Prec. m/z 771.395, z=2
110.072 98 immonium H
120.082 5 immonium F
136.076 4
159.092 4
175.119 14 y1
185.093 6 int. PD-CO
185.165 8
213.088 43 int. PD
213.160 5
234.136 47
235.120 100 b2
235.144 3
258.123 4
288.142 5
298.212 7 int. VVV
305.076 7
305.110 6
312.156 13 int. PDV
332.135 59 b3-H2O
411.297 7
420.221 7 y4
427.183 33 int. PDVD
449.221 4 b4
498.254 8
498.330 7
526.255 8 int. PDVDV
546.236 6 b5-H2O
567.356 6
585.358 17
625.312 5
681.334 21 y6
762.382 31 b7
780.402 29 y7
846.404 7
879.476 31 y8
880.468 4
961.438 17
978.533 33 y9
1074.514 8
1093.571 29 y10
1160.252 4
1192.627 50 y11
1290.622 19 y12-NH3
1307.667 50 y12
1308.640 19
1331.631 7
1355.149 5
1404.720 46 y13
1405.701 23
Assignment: HPDVDVVVNFASSR
Certainty: confident, 99%
Modifications: none
Formula: C67H104N20O22
Calculated mass: 1540.7634 Da
Cleavages seen: 10 of 13
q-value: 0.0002
Protein match: ATP citrate synthase (acl1, A0A8S8ZNB4)
Taxon: Sordaria macrospora
Precursor neutral mass: 1540.775 Da
Order taken from the database: N9-F10, A11-S13

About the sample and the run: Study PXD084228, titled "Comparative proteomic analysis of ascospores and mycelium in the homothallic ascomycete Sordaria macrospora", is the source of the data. The sample was prepared from Sordaria macrospora. Protease used: trypsin. Instrument: Q Exactive HF, HCD.